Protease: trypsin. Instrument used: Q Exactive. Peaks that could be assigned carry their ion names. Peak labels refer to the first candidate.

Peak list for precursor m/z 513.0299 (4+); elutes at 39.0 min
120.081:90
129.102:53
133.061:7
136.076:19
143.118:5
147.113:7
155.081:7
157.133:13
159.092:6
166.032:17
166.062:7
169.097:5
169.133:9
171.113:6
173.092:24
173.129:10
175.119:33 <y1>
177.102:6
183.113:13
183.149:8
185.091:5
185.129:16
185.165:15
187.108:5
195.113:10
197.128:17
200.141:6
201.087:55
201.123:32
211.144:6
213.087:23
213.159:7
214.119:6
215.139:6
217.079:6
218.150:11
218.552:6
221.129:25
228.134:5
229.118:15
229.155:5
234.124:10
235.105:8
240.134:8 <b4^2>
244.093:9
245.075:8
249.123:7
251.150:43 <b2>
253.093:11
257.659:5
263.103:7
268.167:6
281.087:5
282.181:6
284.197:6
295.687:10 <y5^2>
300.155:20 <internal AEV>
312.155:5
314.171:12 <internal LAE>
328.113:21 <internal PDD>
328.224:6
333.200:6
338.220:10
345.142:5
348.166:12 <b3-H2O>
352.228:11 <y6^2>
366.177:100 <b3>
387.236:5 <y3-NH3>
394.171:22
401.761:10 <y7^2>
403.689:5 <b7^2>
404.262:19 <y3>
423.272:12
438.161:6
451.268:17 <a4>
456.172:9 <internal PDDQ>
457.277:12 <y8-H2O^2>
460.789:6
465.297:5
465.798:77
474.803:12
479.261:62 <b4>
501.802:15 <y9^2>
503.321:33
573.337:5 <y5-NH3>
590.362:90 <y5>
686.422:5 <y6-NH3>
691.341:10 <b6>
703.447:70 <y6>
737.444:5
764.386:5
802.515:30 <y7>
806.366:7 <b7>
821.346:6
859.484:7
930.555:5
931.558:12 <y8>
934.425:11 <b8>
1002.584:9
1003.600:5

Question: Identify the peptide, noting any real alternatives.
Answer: LHDIPDDQLAEVLSVTKR (confidence 99%)

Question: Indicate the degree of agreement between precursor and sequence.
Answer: We calculate m/z 513.0298, so the error is +0.1 ppm.

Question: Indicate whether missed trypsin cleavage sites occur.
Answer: Cleavage did not occur after K17; the total is 1.

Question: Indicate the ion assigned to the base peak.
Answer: Ion b3 is the peak at m/z 366.177: the first 3 residues (LHD), charge 1+.